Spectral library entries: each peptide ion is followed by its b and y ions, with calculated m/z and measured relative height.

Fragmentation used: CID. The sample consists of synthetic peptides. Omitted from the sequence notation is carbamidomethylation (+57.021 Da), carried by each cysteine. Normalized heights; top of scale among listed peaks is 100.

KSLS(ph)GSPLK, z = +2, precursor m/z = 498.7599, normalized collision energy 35
147.113	7 "y_1"
216.134	7 "b_2"
222.644	2 "y_4^2+"
248.612	1 "b_4^2+"
260.197	4 "y_2"
277.123	3 "b_5^2+"
329.218	14 "b_3"
334.654	2 "y_6^2+"
357.250	66 "y_3"
369.165	3 "b_7^2+"
391.196	2 "y_7^2+"
425.707	7 "b_8^2+"
434.712	14 "y_8^2+"
444.282	2 "y_4"
553.238	2 "b_5"
640.270	12 "b_6"
668.302	22 "y_6"
737.323	9 "b_7"
781.386	28 "y_7"
850.407	44 "b_8"
868.418	100 "y_8"

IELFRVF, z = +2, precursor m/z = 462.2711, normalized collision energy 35
166.086	4 "y_1"
243.134	53 "b_2"
265.155	2 "y_2"
341.208	2 "y_5^2+"
356.218	10 "b_3"
379.732	4 "b_6^2+"
405.729	1 "y_6^2+"
421.256	5 "y_3"
503.286	1 "b_4"
568.324	21 "y_4"
659.388	3 "b_5"
681.408	100 "y_5"
758.456	9 "b_6"
810.451	7 "y_6"

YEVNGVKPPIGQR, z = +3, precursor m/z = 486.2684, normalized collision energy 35
285.672	2 "y_5^2+"
293.113	42 "b_2"
334.198	22 "y_6^2+"
360.199	4 "y_3"
392.182	10 "b_3"
398.245	13 "y_7^2+"
444.235	1 "b_8^2+"
447.780	4 "y_8^2+"
473.283	3 "y_4"
476.290	27 "y_9^2+"
506.225	2 "b_4"
533.312	38 "y_10^2+"
563.246	1 "b_5"
570.336	4 "y_5"
582.846	100 "y_11^2+"
647.367	23 "y_12^2+"
662.314	4 "b_6"
667.389	12 "y_6"
790.409	2 "b_7"

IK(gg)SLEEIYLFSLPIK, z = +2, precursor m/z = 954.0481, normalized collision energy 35
356.229	11 "b_2"
357.250	27 "y_3"
443.261	9 "b_3"
470.334	11 "y_4"
556.345	6 "b_4"
557.366	22 "y_5"
685.388	10 "b_5"
704.434	31 "y_6"
814.430	11 "b_6"
817.518	24 "y_7"
824.453	2 "b_13^2+"
897.506	29 "y_14^2+"
927.515	28 "b_7"
980.582	46 "y_8"
1090.578	13 "b_8"
1093.666	23 "y_9"
1203.662	19 "b_9"
1222.708	30 "y_10"
1350.730	20 "b_10"
1351.751	39 "y_11"
1437.762	12 "b_11"
1464.835	22 "y_12"
1550.846	18 "b_12"
1551.867	100 "y_13"
1760.983	2 "b_14"

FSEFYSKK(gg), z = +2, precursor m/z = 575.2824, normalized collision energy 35
235.108	22 "b_2"
261.156	27 "y_1"
320.177	3 "y_4^2+"
364.150	27 "b_3"
389.251	21 "y_2"
393.711	3 "y_5^2+"
445.208	5 "b_7^2+"
458.232	26 "y_6^2+"
476.283	73 "y_3"
501.748	26 "y_7^2+"
511.219	31 "b_4"
639.346	100 "y_4"
674.282	12 "b_5"
761.314	8 "b_6"
786.414	68 "y_5"
889.409	24 "b_7"
915.457	44 "y_6"
1002.489	18 "y_7"

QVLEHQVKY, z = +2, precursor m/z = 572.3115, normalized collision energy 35
182.081	21 "y_1"
228.134	26 "b_2"
310.176	70 "y_2"
337.685	6 "y_5^2+"
341.218	11 "b_3"
368.193	9 "b_6^2+"
402.206	6 "y_6^2+"
409.245	30 "y_3"
417.727	4 "b_7^2+"
458.748	26 "y_7^2+"
470.261	13 "b_4"
481.775	100 "b_8^2+"
508.282	15 "y_8^2+"
537.303	26 "y_4"
607.320	15 "b_5"
674.362	51 "y_5"
735.378	26 "b_6"
803.405	26 "y_6"
834.447	85 "b_7"
916.489	81 "y_7"
962.542	6 "b_8"